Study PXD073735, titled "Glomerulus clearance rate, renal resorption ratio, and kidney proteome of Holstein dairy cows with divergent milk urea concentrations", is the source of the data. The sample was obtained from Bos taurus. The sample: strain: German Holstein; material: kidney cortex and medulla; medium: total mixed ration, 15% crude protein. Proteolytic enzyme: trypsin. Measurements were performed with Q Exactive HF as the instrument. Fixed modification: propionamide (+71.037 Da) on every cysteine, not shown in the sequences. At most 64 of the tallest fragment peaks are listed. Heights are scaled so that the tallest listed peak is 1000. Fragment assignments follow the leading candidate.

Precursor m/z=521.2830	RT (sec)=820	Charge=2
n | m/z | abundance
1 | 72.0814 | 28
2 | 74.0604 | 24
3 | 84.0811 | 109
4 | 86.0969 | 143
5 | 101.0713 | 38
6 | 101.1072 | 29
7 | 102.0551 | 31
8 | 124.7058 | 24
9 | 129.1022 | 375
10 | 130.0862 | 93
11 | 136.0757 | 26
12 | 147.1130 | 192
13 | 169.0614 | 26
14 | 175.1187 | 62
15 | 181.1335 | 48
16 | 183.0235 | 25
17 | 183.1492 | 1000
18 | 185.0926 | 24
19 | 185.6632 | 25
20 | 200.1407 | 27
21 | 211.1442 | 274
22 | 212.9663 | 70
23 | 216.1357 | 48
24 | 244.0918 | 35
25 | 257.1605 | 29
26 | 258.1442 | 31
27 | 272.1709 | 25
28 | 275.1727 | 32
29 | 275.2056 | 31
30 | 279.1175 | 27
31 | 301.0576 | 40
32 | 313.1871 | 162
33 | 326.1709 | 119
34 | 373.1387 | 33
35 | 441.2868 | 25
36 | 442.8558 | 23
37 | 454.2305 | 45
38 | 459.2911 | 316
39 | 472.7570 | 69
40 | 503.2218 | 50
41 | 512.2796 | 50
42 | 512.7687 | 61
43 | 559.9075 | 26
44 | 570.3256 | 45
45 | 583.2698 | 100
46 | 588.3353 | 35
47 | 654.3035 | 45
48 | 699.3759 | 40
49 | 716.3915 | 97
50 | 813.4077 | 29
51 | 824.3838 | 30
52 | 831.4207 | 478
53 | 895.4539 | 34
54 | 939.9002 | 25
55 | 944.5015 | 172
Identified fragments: 147.1130 y1; 275.1727 y2; 459.2911 y4; 588.3353 y5; 716.3915 y6; 831.4207 y7; 211.1442 b2; 326.1709 b3; 454.2305 b4; 583.2698 b5; 895.4539 b8; 129.1022 y1-18; 130.0862 y1-17; 257.1605 y2-18; 258.1442 y2-17; 570.3256 y5-18; 813.4077 y7-18; 183.1492 a2; 512.2796 precursor-18^2; 512.7687 precursor-17^2; 244.0918 internal-DQ; 313.1871 internal-LAQ; 373.1387 internal-DQE; 84.0811 imm K-17; 86.0969 imm L/I; 101.0713 imm Q; 101.1072 imm K; 102.0551 imm E
Assignment: LPDQELAQK (75%)